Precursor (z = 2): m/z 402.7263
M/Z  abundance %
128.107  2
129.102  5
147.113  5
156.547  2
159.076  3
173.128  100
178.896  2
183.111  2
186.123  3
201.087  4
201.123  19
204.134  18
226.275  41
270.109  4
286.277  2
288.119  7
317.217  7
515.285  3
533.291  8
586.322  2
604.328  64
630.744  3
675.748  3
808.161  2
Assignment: SLAESLGK - almost certain, 99%
Modifications: none | Molecular formula: C34H61N9O13 | Monoisotopic mass: 803.4389 Da | Share of listed intensity explained: 81% | Bonds covered: 5 of 7 | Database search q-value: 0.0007 | Neutral mass: 803.438 Da
Annotation: 129.10 (y_1-H2O) | 147.11 (y_1) | 173.13 (a_2) | 183.11 (b_2-H2O) | 186.12 (y_2-H2O) | 201.09 (internal AE) | 201.12 (b_2) | 204.13 (y_2) | 270.11 (internal AES-H2O) | 288.12 (internal AES) | 317.22 (y_3) | 515.29 (y_5-H2O) | 533.29 (y_5) | 586.32 (y_6-H2O) | 604.33 (y_6)

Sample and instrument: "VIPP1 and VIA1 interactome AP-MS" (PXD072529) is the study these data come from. Species in the dataset: Synechocystis sp. PCC 6803 and Chlamydomonas reinhardtii. Digitonin lysis, anti-VIPP1 (Protein A Dynabeads) or anti-FLAG M2 immunoprecipitation, SDS-PAGE, in-gel reduction, alkylation and trypsin digestion; nano-LC C18 with Orbitrap Exploris 480 FAIMS DDA or Orbitrap Astral DIA. Sample conditions: extract: co-immunoprecipitation eluate, in-gel trypsin digest. Digestion was done with trypsin. The technique used to fragment the peptides was HCD.